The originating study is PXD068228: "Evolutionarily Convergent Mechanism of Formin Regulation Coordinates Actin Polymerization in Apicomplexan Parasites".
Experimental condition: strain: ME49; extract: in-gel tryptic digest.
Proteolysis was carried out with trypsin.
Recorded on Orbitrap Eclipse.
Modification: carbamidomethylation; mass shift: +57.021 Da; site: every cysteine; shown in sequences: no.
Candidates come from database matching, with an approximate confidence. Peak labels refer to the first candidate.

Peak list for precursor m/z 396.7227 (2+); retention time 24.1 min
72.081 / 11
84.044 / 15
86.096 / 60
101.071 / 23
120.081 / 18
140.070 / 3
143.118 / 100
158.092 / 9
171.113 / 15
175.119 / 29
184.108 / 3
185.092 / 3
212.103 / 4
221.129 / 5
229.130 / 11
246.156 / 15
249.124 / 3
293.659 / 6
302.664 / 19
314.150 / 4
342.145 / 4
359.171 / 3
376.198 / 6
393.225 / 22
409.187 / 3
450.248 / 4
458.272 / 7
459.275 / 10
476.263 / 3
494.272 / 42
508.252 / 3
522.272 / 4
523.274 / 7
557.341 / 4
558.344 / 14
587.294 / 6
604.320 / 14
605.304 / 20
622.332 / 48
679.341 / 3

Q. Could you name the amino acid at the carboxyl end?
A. Arginine [R].

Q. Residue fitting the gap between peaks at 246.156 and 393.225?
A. With a residue mass of 147.068, phenylalanine (F) matches the gap of 147.069.

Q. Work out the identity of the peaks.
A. 175.119 y1 +R | 246.156 y2 +A | 393.225 y3 +F | 494.272 y4 +T | 622.332 y5 +Q | 171.113 b2 +GL | 158.092 y1-NH3 | 229.130 y2-NH3 | 376.198 y3-NH3 | 476.263 y4-H2O | 604.320 y5-H2O | 605.304 y5-NH3 | 302.664 y5-H2O(2+) | 143.118 a2 | 221.129 internal TF-CO | 249.124 internal TF | 84.044 imm. Q-NH3 | 86.096 imm. L/I | 101.071 imm. Q | 120.081 imm. F

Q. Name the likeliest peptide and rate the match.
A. GLQTFAR 0.99

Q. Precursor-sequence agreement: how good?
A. Expected m/z 396.7218; deviation +2.3 ppm.

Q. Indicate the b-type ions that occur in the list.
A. b2.

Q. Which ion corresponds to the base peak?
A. Ion a2 is the peak at m/z 143.118: the first 2 residues (GL), charge 1+, minus CO.

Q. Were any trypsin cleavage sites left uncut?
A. Zero missed sites.